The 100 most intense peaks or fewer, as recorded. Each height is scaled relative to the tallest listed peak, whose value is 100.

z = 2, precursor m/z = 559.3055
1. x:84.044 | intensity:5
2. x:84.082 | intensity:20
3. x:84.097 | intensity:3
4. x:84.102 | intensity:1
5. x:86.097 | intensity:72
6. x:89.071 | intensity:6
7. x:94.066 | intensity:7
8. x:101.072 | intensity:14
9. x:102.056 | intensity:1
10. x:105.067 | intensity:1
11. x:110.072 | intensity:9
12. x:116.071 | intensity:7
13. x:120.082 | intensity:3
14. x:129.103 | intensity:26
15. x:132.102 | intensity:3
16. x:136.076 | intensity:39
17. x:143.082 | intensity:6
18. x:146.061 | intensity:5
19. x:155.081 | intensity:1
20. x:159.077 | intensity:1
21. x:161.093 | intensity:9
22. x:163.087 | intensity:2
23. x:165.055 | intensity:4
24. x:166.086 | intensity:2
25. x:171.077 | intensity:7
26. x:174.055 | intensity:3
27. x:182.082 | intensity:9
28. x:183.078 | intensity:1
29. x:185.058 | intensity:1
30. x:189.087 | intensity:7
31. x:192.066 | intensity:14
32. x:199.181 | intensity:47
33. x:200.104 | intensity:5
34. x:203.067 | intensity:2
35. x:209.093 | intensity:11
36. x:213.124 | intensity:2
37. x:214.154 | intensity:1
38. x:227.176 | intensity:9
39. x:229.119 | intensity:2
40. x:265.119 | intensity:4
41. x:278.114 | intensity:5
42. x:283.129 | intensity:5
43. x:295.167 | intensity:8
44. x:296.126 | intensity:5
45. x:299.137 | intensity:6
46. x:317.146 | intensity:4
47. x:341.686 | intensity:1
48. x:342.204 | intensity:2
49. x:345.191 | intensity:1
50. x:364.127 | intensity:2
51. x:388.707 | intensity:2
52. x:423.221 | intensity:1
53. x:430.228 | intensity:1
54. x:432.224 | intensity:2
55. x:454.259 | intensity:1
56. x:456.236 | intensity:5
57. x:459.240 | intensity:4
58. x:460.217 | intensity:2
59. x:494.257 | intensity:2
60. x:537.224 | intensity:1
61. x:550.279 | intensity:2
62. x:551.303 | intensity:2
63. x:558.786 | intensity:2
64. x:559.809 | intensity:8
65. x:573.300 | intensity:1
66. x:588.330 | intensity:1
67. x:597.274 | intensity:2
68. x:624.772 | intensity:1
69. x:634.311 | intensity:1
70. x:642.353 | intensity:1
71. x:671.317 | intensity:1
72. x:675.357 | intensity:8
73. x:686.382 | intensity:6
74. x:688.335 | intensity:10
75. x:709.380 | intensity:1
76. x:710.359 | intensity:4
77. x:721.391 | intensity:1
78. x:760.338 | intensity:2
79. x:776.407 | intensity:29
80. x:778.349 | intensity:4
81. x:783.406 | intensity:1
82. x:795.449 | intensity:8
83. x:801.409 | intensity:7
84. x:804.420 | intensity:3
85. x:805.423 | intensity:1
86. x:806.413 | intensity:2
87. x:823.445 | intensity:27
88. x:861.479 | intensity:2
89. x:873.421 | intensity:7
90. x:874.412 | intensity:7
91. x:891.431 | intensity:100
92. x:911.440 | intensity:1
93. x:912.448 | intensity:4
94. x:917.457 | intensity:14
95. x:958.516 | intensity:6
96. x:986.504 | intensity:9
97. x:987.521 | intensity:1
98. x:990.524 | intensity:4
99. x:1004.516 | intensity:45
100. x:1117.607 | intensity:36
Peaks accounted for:
- y1, 132.102
- y2, 295.167
- y3, 432.224
- y4, 588.330
- y5, 675.357
- y6, 776.407
- y6^2, 388.707
- y7, 891.431
- y8, 1004.516
- b2, 227.176
- b3, 342.204
- b6, 686.382
- b7, 823.445
- b8, 986.504
- y7-18, 873.421
- y7-17, 874.412
- y8-17^2, 494.257
- b7-17, 806.413
- a2, 199.181
- a7, 795.449
- a8, 958.516
- prec, 1117.607
- internal TS-28, 161.093
- internal TS-18, 171.077
- internal TS, 189.087
- internal ID, 229.119
- internal TSR, 345.191
- internal DTSR, 460.217
- imm(L/I), 86.097
- imm(H), 110.072
- imm(Y), 136.076
Candidates:
  LIDTSRHYL (70%)
  LLDTSRHYL (30%)
The sequence fits with Ile and with Leu.

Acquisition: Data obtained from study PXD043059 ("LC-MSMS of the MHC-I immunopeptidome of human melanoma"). Sample source (organism): Homo sapiens. The sample: extract: MHC class I immunoprecipitated peptides. No protease was added before measurement. Data acquired on orbitrap.